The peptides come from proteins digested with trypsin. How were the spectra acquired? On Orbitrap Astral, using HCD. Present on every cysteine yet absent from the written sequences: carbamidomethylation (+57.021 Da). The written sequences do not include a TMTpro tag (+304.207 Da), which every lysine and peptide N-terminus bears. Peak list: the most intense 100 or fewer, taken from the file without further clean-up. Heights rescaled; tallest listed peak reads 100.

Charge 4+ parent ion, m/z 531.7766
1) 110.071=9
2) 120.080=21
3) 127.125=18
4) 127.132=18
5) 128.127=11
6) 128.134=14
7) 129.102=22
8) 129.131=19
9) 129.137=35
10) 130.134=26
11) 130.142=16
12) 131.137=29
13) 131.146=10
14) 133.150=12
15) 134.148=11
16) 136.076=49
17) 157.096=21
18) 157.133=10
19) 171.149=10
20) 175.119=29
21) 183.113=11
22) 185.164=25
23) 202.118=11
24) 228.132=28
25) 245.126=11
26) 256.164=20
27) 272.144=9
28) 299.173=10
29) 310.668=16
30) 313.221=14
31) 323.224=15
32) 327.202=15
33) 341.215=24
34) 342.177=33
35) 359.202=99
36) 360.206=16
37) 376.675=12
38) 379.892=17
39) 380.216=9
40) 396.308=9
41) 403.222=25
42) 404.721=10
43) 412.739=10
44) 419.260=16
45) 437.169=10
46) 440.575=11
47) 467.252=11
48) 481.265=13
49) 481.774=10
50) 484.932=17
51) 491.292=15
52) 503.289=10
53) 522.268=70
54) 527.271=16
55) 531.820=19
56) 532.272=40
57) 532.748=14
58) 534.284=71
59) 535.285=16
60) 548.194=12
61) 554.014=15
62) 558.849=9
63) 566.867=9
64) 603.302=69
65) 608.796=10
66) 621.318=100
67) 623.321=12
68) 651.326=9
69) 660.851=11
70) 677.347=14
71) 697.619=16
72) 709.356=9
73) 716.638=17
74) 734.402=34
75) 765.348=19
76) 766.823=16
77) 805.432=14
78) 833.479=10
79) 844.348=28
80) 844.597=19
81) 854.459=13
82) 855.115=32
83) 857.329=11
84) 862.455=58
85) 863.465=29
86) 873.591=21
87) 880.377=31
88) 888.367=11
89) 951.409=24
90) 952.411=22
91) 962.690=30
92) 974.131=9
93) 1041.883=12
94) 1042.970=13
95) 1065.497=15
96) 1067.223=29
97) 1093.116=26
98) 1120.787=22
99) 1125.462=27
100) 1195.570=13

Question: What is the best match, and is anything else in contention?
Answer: NDSLAGVVIADNEYPSR
Confidence in the match: 0.99

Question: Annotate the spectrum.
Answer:
- 175.12: y1
- 359.20: y3
- 522.27: y4
- 765.35: y6
- 880.38: y7
- 951.41: y8
- 419.26: b1
- 534.28: b2
- 621.32: b3
- 734.40: b4
- 805.43: b5
- 862.46: b6
- 245.13: y2-NH3
- 342.18: y3-NH3
- 623.32: y11-NH3++
- 651.33: y12-H2O++
- 603.30: b3-H2O
- 527.27: precursor-H2O++++
- 129.10: int. GV-CO
- 157.10: int. GV
- 228.13: int. AGV
- 256.16: int. GVV
- 327.20: int. AGVV
- 341.22: int. LAGV
- 136.08: imm Y
- 127.13: reporter
- 127.13: reporter
- 128.13: reporter
- 128.13: reporter
- 129.13: reporter
- 129.14: reporter
- 130.13: reporter
- 130.14: reporter
- 131.14: reporter
- 131.15: reporter
- 133.15: reporter
- 134.15: reporter
- 360.21: y3 iso1
- 535.29: b2 iso1
- 863.47: b6 iso1
- 952.41: y8 iso1

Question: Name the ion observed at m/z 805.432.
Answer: The identity of the m/z 805.432 peak is b5: the first 5 residues (NDSLA), charge 1+.

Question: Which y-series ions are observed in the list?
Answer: y1, y3, y4, y6, y7 and y8.

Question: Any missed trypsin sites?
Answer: None were missed.